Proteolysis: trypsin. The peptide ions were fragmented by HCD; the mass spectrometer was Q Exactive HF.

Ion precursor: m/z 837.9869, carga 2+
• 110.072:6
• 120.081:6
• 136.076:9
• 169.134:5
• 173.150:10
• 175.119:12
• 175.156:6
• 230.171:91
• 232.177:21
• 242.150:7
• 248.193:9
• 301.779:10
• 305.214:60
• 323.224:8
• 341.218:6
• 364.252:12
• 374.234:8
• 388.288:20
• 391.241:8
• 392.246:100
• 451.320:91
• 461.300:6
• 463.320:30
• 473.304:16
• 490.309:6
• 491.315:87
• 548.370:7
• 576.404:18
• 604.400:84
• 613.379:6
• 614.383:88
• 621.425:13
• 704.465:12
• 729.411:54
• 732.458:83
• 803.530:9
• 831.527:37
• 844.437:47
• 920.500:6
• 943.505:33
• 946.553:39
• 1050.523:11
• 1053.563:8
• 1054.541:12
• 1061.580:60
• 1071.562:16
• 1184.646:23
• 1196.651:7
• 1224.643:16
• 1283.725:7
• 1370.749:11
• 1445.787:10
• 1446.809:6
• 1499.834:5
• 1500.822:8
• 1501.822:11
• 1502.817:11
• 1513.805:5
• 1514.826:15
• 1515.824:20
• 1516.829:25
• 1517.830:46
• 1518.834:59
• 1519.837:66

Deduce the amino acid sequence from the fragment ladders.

The uncharged mass of the precursor at m/z 837.9869 (2+) is 1673.959 Da.

Take water plus a proton (19.018) as the start and read the y series from the C-terminus:
y1 451.320: +432.302 = K(+304.21)
y2 614.383: +163.063 = Y
y3 729.411: +115.028 = D
y4 844.437: +115.026 = D
y5 943.505: +99.068 = V
y6 1071.562: +128.057 = Q
y7 1184.646: +113.084 = L/I
y8 1283.725: +99.079 = V
Interval from the last y ion to the full peptide (MH+): 391.24 = S with the terminal +304.21

b series (read from the N-terminus; start 1.007, a proton):
b1 392.246: +391.239 = S with the terminal +304.21
b2 491.315: +99.069 = V
b3 604.400: +113.085 = L/I
b4 732.458: +128.058 = Q
b5 831.527: +99.069 = V
b6 946.553: +115.026 = D
b7 1061.580: +115.027 = D
b8 1224.643: +163.063 = Y
Step from the final b ion to the whole peptide (MH+ - H2O): 432.31 = K(+304.21)

The matched peptide is (tmtpro)-SVLQVDDYK(tmtpro), calculated mass 1673.949 Da. The steps do not tell L from I, so the letters chosen there are not shown by the ladders.

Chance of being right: 90%
Matched peaks:
ion	m/z
imm(Y)	136.076
internal LQ	242.150
tag ion	305.214
internal VLQ	341.218
a1	364.252
b1	392.246
y1	451.320
a2	463.320
b2-H2O	473.304
b2	491.315
a3	576.404
b3	604.400
y2	614.383
a4	704.465
y3	729.411
b4	732.458
a5	803.530
b5	831.527
y4	844.437
y5	943.505
b6	946.553
y6-H2O	1053.563
y6-NH3	1054.541
b7	1061.580
y6	1071.562
y7	1184.646
a8	1196.651
b8	1224.643
y8	1283.725